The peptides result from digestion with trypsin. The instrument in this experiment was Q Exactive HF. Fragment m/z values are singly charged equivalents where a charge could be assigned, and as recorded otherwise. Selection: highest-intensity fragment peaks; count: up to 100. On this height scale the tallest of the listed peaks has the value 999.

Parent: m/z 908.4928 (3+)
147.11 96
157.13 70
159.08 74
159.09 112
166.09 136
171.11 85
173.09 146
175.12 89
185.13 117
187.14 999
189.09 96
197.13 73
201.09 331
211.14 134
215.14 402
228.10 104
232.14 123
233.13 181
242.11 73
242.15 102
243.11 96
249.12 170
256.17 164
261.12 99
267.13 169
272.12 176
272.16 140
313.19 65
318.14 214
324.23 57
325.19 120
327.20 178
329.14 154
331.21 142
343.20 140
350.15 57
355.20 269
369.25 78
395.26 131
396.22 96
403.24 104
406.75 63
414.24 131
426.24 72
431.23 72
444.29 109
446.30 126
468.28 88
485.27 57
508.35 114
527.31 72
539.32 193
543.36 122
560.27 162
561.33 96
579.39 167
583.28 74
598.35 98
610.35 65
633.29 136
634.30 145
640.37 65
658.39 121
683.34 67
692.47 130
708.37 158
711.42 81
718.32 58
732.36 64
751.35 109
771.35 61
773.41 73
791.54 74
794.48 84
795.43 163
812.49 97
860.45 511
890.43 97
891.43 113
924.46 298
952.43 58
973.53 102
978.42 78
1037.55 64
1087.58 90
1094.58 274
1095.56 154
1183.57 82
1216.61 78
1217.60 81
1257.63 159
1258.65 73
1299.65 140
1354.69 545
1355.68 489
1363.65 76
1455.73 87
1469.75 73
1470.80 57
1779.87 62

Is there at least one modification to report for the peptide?
Yes, it carries oxidation on M16.

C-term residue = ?
Residue: arginine (R).

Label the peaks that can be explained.
y1 = 175.12 | y2 = 232.14 | y3 = 331.21 | y4 = 444.29 | y5 = 543.36 | y6 = 658.39 | y7 = 773.41 | y8 = 860.45 | y9 = 973.53 | y10 = 1087.58 | y11 = 1216.61 | y12 = 1363.65 | b4 = 395.26 | b5 = 508.35 | b6 = 579.39 | b7 = 692.47 | b8 = 791.54 | y12-CH4SO = 1299.65 | y14-CH4SO = 1469.75

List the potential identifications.
1. APILLALVAGEAAGIM(ox)ENISDDVIVGR (99%)